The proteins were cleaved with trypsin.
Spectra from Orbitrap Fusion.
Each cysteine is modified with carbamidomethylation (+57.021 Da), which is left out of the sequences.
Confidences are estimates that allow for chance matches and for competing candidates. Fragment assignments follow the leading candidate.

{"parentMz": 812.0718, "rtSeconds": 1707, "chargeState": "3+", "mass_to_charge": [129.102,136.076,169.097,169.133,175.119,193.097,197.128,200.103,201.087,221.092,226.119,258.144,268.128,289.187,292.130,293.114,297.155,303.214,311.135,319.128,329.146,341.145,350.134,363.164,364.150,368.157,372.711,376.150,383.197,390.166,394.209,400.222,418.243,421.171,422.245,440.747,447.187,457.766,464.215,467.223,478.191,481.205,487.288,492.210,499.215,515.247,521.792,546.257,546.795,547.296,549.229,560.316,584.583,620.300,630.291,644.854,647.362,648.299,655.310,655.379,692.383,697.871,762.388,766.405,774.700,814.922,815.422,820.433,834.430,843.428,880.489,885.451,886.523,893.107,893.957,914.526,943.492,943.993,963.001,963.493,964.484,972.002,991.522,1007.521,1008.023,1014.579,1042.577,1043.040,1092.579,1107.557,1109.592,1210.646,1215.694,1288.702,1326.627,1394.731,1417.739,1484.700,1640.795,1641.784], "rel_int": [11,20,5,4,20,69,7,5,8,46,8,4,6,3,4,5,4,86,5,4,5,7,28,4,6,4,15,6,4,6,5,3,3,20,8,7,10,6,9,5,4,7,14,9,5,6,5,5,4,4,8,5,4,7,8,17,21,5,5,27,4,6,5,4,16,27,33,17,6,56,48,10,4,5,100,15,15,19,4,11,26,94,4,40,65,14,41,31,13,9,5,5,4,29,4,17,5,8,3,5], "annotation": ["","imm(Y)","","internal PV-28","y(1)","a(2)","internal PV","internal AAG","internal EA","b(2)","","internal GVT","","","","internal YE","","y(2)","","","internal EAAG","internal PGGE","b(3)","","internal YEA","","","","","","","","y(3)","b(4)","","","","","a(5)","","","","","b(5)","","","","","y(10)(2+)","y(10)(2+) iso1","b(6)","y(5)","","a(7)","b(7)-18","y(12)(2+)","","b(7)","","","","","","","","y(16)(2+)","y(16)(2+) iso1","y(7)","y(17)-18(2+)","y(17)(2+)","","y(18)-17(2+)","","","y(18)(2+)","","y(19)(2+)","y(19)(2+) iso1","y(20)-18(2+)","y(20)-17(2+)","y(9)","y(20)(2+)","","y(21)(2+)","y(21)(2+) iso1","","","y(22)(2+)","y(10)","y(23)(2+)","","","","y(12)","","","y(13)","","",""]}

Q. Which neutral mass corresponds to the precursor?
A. Evaluating 3 × (m/z − 1.00728) gives 2433.194 Da.

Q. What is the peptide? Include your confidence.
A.
* GYEAAGVTGPGGEPVKGSPYAADKR | 0.99

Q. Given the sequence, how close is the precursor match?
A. That is an error of +0.5 ppm, since the calculated m/z is 812.0714.